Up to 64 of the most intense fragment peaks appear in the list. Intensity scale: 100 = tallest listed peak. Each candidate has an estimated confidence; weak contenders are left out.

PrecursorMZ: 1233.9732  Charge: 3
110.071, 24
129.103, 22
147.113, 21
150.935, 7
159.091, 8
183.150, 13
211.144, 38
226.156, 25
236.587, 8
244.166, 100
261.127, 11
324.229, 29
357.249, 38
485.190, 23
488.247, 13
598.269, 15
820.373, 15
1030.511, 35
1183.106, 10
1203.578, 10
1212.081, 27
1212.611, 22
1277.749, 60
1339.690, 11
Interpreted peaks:
110.071	imm H
129.103	y1-H2O
147.113	y1
159.091	imm W
183.150	internal-PI-CO
211.144	internal-PI
226.156	y2-H2O
244.166	y2
324.229	internal-LPL
357.249	y3
485.190	internal-PEEE
598.269	internal-PEEEL
820.373	b6
1030.511	b8
1203.578	b21-NH3(2+)
1212.081	b21(2+)
1277.749	y11
ID: QRYWGEPIPVIHWEDGTSTAVPEEELPLILPK - toss-up, 60%

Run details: This one is from Bacillus subtilis subsp. subtilis str. 168. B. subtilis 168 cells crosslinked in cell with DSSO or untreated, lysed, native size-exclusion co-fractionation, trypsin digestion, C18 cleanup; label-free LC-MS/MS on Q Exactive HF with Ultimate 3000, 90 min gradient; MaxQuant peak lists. Sample conditions: strain: 168. Digestion protease: trypsin.